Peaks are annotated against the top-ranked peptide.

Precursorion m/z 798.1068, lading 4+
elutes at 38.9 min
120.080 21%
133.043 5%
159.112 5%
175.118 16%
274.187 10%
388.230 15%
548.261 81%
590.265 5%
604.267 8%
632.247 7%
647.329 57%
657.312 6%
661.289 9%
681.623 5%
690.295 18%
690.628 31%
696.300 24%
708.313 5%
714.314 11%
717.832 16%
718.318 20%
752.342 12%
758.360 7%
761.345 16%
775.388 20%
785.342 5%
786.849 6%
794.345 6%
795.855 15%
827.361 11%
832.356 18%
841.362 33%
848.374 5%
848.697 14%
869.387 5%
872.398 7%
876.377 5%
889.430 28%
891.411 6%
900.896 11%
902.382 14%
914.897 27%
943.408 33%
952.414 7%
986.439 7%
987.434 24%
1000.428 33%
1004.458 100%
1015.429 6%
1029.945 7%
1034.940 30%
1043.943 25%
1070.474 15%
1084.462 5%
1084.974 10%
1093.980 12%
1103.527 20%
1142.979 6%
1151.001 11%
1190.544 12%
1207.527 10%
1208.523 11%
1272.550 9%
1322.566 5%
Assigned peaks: 175.12 y1 +R | 274.19 y2 +V | 388.23 y3 +N | 548.26 y4 +C(cam) | 647.33 y5 +V | 775.39 y6 +Q | 889.43 y7 +N | 1004.46 y8 +D | 1103.53 y9 +V | 902.38 b8 | 1070.47 b10 +PA | 1207.53 b11 +H | 604.27 b11²⁺ | 661.29 b13²⁺ +GG | 717.83 b14²⁺ +L | 761.35 b15²⁺ +S | 841.36 b16²⁺ +C(cam) | 914.90 b17²⁺ +F | 943.41 b18²⁺ +G | 1000.43 b19²⁺ +N | 1043.94 b20²⁺ +S | 696.30 b20³⁺ | 1151.00 b22²⁺ +VD | 758.36 y6-NH3 | 872.40 y7-NH3 | 986.44 y8-H2O | 987.43 y8-NH3 | 752.34 b15-H2O²⁺ | 832.36 b16-H2O²⁺ | 1034.94 b20-H2O²⁺ | 1084.97 b21-NH3²⁺ | 120.08 F immonium | 133.04 C(cam) immonium | 1208.52 b11 iso1
Putative peptide: AREC(cam)NSPSPAHGGLSC(cam)FGNSVDNQVC(cam)NVR
Reliability: very high
Modifications: carbamidomethylation on C4, carbamidomethylation on C16 and carbamidomethylation on C26
Chemical formula: C127H201N45O46S3
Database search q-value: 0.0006
Precursor neutral mass: 3188.398 Da
Order not fixed by the main ion series: A1-S8, P9-A10

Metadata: Biological source: Lepeophtheirus salmonis. Sample details: material: cement (egg string material); time: adult female; extract: SDS-PAGE gel band at 100 kDa. Digestion enzyme: trypsin. The fragmentation method was HCD, and the measurements were made on Orbitrap Eclipse.